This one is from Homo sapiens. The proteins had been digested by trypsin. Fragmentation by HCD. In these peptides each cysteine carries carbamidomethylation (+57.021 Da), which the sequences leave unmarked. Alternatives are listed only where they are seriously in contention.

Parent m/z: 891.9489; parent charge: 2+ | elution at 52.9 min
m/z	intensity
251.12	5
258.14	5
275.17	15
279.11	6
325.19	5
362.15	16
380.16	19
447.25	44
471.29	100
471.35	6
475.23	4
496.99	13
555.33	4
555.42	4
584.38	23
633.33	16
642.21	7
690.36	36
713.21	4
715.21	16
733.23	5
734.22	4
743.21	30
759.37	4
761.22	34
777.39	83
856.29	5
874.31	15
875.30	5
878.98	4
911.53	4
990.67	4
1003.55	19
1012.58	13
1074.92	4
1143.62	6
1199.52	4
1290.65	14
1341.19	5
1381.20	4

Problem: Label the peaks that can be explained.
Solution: 471.29: y4, 584.38: y5, 380.16: b3, 362.15: b3-H2O, 275.17: y2, 1290.65: y11, 1012.58: y9, 279.11: b2, 1143.62: y10, 325.19: int(PVQ), 258.14: y2-NH3, 251.12: a2, 911.53: y8, 1199.52: b10, 475.23: b4-H2O

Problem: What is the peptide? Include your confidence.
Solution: MFTIM(ox)MTNNVLPVQK
ID confidence: 0.95